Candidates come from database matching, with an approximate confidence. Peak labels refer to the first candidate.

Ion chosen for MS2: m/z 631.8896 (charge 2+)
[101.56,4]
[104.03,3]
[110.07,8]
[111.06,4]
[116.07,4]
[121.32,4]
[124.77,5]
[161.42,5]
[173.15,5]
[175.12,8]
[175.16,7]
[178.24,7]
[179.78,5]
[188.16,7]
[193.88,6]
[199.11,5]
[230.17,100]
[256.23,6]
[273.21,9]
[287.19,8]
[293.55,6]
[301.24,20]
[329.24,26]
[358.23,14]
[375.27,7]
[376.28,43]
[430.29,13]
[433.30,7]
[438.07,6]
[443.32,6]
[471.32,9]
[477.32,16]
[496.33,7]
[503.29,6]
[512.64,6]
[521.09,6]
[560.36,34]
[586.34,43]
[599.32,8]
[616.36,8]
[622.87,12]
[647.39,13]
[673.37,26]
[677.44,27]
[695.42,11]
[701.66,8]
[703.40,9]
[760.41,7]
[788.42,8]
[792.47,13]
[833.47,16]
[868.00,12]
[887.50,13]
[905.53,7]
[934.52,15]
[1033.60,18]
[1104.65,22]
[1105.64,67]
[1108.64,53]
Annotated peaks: [(230.17, "cleaved tag"), (287.19, "b1"), (358.23, "b2"), (376.28, "y1"), (443.32, "a3"), (471.32, "b3"), (477.32, "y2"), (586.34, "b4"), (673.37, "b5"), (677.44, "y4"), (792.47, "y5"), (887.50, "b7")]
Call: [TMT6plex]-GALDSITK[TMT6plex] (confident, 99%)
PTMs: a TMT 6/10/11-plex tag on the N-terminus and a TMT 6/10/11-plex tag on K8 | Monoisotopic mass: 1261.7647 Da | Precursor error: -0.1 ppm | Cleavages seen: 7 of 7 | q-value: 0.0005 | Species: Felis catus | Precursor neutral mass: 1261.765 Da | Stretches of unproven order: none

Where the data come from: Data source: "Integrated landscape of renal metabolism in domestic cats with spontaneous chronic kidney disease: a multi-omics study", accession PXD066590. The specimen is from Felis catus. The sample: material: kidney medulla. Proteins were proteolysed with trypsin. The experiment used Orbitrap Fusion Lumos as its mass spectrometer.